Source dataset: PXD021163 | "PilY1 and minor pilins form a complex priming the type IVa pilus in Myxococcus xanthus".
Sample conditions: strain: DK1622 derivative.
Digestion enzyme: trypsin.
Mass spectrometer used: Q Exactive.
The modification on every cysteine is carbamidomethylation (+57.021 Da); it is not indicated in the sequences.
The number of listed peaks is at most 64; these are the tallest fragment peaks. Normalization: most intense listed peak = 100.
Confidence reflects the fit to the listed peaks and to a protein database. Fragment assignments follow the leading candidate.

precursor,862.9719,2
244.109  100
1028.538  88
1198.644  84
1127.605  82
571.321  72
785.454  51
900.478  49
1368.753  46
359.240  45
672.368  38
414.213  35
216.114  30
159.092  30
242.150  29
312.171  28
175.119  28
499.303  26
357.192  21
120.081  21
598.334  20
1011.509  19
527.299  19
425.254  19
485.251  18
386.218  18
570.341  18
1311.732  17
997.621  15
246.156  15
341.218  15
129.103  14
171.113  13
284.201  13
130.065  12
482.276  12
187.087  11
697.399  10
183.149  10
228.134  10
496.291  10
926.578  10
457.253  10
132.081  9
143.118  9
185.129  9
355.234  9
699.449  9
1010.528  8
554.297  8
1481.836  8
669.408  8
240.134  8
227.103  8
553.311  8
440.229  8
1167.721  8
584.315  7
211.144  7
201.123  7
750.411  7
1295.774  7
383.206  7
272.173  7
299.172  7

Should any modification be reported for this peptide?
No reportable modification.

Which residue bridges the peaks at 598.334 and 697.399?
A gap of 99.065 fits valine (V), residue mass 99.068.

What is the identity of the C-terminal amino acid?
R (arginine).

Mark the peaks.
y(1) +R 175.119 | y(2) +A 246.156 | y(3) +L 359.240 | y(5) +PD 571.321 | y(6) +T 672.368 | y(7) +L 785.454 | y(8) +D 900.478 | y(9) +Q 1028.538 | y(10) +V 1127.605 | y(11) +A 1198.644 | y(12) +L 1311.732 | y(13) +G 1368.753 | y(14) +L 1481.836 | b(2) +GW 244.109 | b(3) +L 357.192 | b(4) +G 414.213 | b(5) +L 527.299 | b(6) +A 598.334 | b(7) +V 697.399 | y(5)-H2O 553.311 | y(5)-NH3 554.297 | y(9)-H2O 1010.528 | y(9)-NH3 1011.509 | a(2) 216.114 | a(4) 386.218 | a(5) 499.303 | a(6) 570.341 | a(7) 669.408 | int. LG-CO 143.118 | int. LG 171.113 | int. LA 185.129 | int. VQ 228.134 | int. GLA 242.150 | int. AVQ 299.172 | int. GLAV 341.218 | int. LGLA 355.234 | immonium W 159.092

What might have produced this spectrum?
{"GWLGLAVQDLTPDLAR": 0.99}
Probably mixed in: ATEHIVVVGAGQMGAGIAQVALVAGLR [z=3] - y(7) 699.449 | b(7) 750.411 | y(9) 926.578 | y(10) 997.621 | y(12) 1167.721 | y(14) 1295.774